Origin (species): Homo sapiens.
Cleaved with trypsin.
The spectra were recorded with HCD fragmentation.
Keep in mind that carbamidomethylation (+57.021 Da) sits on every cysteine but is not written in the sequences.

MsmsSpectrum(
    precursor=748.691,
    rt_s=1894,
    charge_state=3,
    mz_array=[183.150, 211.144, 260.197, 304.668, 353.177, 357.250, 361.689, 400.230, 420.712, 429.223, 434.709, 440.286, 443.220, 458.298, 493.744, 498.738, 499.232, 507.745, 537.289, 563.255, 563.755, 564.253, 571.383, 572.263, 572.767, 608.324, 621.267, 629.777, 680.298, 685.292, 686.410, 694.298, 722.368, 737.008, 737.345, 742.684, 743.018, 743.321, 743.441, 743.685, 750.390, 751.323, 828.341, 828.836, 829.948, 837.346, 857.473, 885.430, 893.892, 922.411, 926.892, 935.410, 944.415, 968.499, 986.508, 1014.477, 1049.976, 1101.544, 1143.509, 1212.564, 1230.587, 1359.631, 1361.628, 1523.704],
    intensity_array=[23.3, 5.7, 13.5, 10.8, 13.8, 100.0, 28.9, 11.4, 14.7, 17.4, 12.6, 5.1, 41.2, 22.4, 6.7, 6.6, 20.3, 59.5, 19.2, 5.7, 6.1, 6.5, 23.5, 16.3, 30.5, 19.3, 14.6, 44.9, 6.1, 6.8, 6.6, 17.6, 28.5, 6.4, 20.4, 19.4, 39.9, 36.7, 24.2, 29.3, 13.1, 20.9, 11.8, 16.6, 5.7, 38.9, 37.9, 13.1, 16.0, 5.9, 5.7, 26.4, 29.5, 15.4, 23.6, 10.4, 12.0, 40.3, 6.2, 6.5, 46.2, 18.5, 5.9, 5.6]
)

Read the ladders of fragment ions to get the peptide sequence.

The neutral mass is 2243.051 Da for the 3+ precursor at m/z 748.691.

In the y series, reading runs from the C-terminus and begins at water plus a proton (19.018):
y2 260.197: +241.179 = a gap (could be K + L/I, in either order)
y3 357.250: +97.053 = P
y4 458.298: +101.048 = T
y5 571.383: +113.085 = L/I
y6 686.410: +115.027 = D
y8 857.473: +171.063 = a gap (could be G + N, in either order)
y9 986.508: +129.035 = E
y10 1101.544: +115.036 = D
y11 1230.587: +129.043 = E
y12 1359.631: +129.044 = E
Subtracting the last y ion from MH+: 884.43 = an unassigned stretch

We read the b series from the N-terminus, starting from a proton (1.007):
b ion 400.230: +399.223 = an unassigned stretch
b ion 537.289: +137.059 = H
b ion 608.324: +71.035 = A
b ion 722.368: +114.044 = N
b ion 885.430: +163.062 = Y
b ion 1014.477: +129.047 = E
b ion 1143.509: +129.032 = E

Together the steps give {399.223}HANYEEDE{171.063}DLTP{241.179}, with each open stretch written as its mass. Any L could be I.

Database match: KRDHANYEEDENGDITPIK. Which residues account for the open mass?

Gap 399.223 -> KRD (399.223)
Gap 171.063 -> NG (171.064)
Gap 241.179 -> IK (241.179)
Peptide mass: 2243.045 Da (calculated).

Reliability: 99%
Peak identities:
  260.197 y2
  357.250 y3
  458.298 y4
  571.383 y5
  686.410 y6
  857.473 y8
  986.508 y9
  1101.544 y10
  1230.587 y11
  1359.631 y12
  400.230 b3
  537.289 b4
  608.324 b5
  304.668 b5²⁺
  722.368 b6
  361.689 b6²⁺
  885.430 b7
  443.220 b7²⁺
  1014.477 b8
  507.745 b8²⁺
  1143.509 b9
  572.263 b9²⁺
  629.777 b10²⁺
  694.298 b11²⁺
  751.323 b12²⁺
  837.346 b14²⁺
  893.892 b15²⁺
  944.415 b16²⁺
  440.286 y4-H2O
  968.499 y9-H2O
  1212.564 y11-H2O
  1049.976 y18-NH3²⁺
  353.177 b6-NH3²⁺
  434.709 b7-NH3²⁺
  498.738 b8-H2O²⁺
  499.232 b8-NH3²⁺
  563.255 b9-H2O²⁺
  563.755 b9-NH3²⁺
  621.267 b10-NH3²⁺
  685.292 b11-H2O²⁺
  828.341 b14-H2O²⁺
  828.836 b14-NH3²⁺
  935.410 b16-H2O²⁺
  742.684 precursor-H2O³⁺
  743.018 precursor-NH3³⁺
  183.150 int(PI-CO)
  211.144 int(PI)
  564.253 b9-NH3²⁺+i